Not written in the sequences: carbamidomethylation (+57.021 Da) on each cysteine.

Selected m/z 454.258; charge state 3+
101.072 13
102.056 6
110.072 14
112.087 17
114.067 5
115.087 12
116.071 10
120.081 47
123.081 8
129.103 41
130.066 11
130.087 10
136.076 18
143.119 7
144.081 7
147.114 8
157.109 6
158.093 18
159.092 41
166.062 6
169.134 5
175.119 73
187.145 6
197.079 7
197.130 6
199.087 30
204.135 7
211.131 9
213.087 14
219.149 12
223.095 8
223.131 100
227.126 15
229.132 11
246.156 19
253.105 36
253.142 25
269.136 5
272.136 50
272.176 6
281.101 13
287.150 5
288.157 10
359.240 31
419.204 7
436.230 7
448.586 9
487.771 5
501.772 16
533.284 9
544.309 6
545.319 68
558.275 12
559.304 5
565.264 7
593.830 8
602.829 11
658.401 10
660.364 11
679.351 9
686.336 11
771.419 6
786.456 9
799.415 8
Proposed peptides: {"RDFRQLWIAR": "secure"}
Chemical formula: C62H97N21O14 | Calculated monoisotopic mass: 1359.7524 Da | Explained intensity: 49% | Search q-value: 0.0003 | Organism: Nitrospira moscoviensis | Precursor neutral mass: 1359.752 Da
Peak annotations: y(1) 175.119; y(4) 545.319; b(2) 272.136; Imm-F 120.081; Imm-W 159.092; y(3) 359.240; y(2) 246.156; y(1)-NH3 158.093; Imm-R-NH3 112.087; b(7)^2 501.772; Imm-Q 101.072; b(4)-NH3 558.275; b(5)-NH3 686.336; y(2)-NH3 229.132; y(9)^2 602.829; b(4)^2 288.157; y(5) 658.401; y(6) 786.456; parent-NH3^3 448.586; b(9)^2 593.830; b(6)-NH3 799.415; b(3) 419.204; y(1)-H2O 157.109

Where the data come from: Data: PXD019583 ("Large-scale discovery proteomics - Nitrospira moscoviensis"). The sample was obtained from Nitrospira moscoviensis. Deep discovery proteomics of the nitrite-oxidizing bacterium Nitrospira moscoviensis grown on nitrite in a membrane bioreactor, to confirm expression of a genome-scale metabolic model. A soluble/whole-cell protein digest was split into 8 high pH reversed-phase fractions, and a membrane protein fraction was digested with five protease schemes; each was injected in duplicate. Sample details: strain: M-1; genome: NZ_CP011801.1; material: cells; medium: NOB mineral salts medium with nitrite; setting: membrane bioreactor, steady state; extract: membrane protein fraction (DDM solubilised). Peptides were generated by digestion with trypsin. For these measurements the instrument was Q Exactive.